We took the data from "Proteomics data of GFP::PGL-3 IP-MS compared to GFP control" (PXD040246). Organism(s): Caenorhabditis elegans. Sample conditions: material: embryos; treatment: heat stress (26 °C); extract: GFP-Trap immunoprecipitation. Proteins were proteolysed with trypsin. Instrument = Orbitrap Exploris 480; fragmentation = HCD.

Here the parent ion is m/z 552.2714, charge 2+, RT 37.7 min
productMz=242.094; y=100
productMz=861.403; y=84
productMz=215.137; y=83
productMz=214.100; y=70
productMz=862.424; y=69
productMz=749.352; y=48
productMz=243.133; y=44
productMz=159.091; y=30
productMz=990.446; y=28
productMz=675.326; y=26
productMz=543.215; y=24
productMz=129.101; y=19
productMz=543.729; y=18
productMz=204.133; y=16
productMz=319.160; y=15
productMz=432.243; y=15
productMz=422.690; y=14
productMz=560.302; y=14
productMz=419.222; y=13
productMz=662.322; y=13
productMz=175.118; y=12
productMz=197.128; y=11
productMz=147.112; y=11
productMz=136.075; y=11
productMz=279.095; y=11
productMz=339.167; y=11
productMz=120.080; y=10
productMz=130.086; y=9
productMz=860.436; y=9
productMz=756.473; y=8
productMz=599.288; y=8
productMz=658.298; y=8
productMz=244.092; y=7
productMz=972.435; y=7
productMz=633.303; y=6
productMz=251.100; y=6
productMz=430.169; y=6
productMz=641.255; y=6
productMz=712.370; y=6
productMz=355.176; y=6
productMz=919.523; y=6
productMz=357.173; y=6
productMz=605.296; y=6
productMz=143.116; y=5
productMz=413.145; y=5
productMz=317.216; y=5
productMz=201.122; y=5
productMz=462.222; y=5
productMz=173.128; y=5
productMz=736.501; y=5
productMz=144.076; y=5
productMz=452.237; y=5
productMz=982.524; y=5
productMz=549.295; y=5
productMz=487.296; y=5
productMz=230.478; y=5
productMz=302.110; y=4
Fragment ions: y1-18 129.10, y1-17 130.09, y1 147.11, W immonium 159.09, y2 204.13, a2 215.14, b2 243.13, int(DQ) 244.09, int(WD) 302.11, y3 319.16, int(DQL) 357.17, y7-17^2 422.69, int(WDQ) 430.17, y4 432.24, y5 560.30, y6-17 658.30, y6 675.33, y7 861.40, y8-18 972.44, y8 990.45
Rank 1: IEWDQLDGK
Certainty: near certain, 99%
Mods: none
Formula: C49H74N12O17
Backbone bonds with an ion: 8 of 8
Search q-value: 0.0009
Residues the ladder does not order: none